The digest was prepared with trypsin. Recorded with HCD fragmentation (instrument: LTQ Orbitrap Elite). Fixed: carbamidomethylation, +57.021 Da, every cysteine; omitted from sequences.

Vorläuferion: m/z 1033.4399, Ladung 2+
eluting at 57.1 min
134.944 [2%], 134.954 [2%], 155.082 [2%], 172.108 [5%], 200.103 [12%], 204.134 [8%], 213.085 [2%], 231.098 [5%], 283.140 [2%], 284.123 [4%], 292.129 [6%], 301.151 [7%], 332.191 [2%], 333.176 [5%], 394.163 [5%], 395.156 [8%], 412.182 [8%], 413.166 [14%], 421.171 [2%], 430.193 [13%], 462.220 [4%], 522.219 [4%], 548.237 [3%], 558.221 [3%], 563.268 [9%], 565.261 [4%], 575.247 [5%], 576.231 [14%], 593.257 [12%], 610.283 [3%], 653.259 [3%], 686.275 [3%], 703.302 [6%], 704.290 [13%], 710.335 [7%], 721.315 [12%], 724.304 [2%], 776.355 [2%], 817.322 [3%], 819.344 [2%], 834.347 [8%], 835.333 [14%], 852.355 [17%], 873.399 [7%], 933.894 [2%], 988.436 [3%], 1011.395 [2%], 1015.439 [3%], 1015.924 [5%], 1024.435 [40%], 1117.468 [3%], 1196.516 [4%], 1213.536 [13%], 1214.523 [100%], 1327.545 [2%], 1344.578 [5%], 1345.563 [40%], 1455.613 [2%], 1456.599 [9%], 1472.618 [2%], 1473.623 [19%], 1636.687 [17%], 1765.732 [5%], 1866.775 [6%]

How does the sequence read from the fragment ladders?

Precursor: m/z 1033.4399; charge: 2+; neutral mass: 2064.865 Da.

y series (read from the C-terminus; start 19.018, water plus a proton):
y2 204.134: +185.116 = a gap (could be G + K, in either order)
y3 333.176: +129.042 = tentatively E
y4 462.220: +129.044 = E
y5 563.268: +101.048 = T
y6 710.335: +147.067 = F
y7 873.399: +163.064 = Y
y9 1117.468: +244.069 = a gap (could be D + E, or M(+15.99) + P, in either order)
y10 1214.523: +97.055 = P
y11 1345.563: +131.040 = M
y12 1473.623: +128.060 = Q
y13 1636.687: +163.064 = Y
y14 1765.732: +129.045 = E
y15 1866.775: +101.043 = T
From the last y ion to the whole peptide (MH+): 199.10 = a gap (could be A + Q, in either order)

The b ions, taken from the N-terminus, build up from a proton (1.007):
b2 200.103: +199.096 = a gap (could be A + Q, in either order)
b3 301.151: +101.048 = T
b4 430.193: +129.042 = E
b5 593.257: +163.064 = Y
b6 721.315: +128.058 = Q
b7 852.355: +131.040 = M

From these steps alone: <199.096>TEYQMP<244.069>YFTE<129.042><185.116>.

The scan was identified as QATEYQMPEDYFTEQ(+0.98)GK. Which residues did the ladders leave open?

QA accounts for the 199.096 gap (calc. 199.096).
ED accounts for the 244.069 gap (calc. 244.070).
Q(+0.98) accounts for the 129.042 gap (calc. 129.043).
GK accounts for the 185.116 gap (calc. 185.116).
Its calculated mass is 2064.862 Da, and the precursor gives 2064.865.

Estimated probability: 98%
Marked peaks:
y2: 204.134
y3: 333.176
y4: 462.220
y5: 563.268
y6: 710.335
y7: 873.399
y9: 1117.468
y10: 1214.523
y11: 1345.563
y12: 1473.623
y13: 1636.687
y14: 1765.732
y15: 1866.775
y15^2+: 933.894
b2: 200.103
b3: 301.151
b4: 430.193
b5: 593.257
b6: 721.315
b7: 852.355
y10-18: 1196.516
y11-18: 1327.545
y12-18: 1455.613
y12-17: 1456.599
b3-18: 283.140
b3-17: 284.123
b4-18: 412.182
b4-17: 413.166
b5-18: 575.247
b5-17: 576.231
b6-18: 703.302
b6-17: 704.290
b7-18: 834.347
b7-17: 835.333
a2: 172.108
a5: 565.261
precursor-18^2+: 1024.435
TE internal: 231.098
YQ internal: 292.129
TEY internal: 394.163
EYQ internal: 421.171
TEYQ internal: 522.219